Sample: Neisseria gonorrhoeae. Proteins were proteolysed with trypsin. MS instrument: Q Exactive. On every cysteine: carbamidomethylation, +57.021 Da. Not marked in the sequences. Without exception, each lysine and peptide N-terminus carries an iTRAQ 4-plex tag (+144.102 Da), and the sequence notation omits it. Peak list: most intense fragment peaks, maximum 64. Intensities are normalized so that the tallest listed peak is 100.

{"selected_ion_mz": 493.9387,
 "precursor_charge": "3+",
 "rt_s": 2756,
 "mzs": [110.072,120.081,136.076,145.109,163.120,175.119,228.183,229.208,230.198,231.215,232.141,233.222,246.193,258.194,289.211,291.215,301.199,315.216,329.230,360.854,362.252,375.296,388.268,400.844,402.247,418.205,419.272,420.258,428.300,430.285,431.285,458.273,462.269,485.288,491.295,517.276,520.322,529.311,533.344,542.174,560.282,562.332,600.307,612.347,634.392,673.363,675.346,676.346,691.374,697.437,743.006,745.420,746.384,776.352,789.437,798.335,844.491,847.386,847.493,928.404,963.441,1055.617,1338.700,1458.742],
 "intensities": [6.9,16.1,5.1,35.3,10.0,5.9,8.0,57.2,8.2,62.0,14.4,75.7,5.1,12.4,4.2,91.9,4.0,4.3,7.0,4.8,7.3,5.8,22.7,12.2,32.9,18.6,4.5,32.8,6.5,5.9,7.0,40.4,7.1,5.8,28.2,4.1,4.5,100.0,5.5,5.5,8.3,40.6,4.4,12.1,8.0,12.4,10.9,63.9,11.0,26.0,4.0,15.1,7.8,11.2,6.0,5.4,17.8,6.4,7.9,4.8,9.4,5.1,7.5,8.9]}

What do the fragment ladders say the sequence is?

Precursor m/z 493.9387 at 3+ works out to 1478.794 Da neutral mass.

From the C-terminus, the y series, with water plus one proton (19.018) as its origin:
y1 291.215: +272.197 = K(+144.10)
y2 420.258: +129.043 = E
y3 491.295: +71.037 = A
y4 562.332: +71.037 = A
y5 691.374: +129.042 = E
Remainder from the last y ion to MH+: 788.43 = an unassigned stretch

Here is the b series, read from the N-terminus and starting from a proton (1.007):
b1 258.194: +257.187 = L/I with the terminal +144.10
b2 329.230: +71.036 = A
b3 458.273: +129.043 = E
b4 529.311: +71.038 = A
b5 676.346: +147.035 = M(+15.99)
b6 789.437: +113.091 = L/I

This spectrum was matched to IAEAM(ox)IEAAEK, which has a computed mass of 1478.789 Da. The mass differences alone cannot distinguish L from I.

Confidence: confident
Identified fragments: b_4 = 529.311, y_1 = 291.215, b_5 = 676.346, y_4 = 562.332, b_3 = 458.273, whole tag = 145.109, y_2-H2O = 402.247, y_2 = 420.258, y_3 = 491.295, b_1 = 258.194, y_5-H2O = 673.363, b_5-CH4SO = 612.347, y_5 = 691.374, a_1 = 230.198, b_2 = 329.230, b_6 = 789.437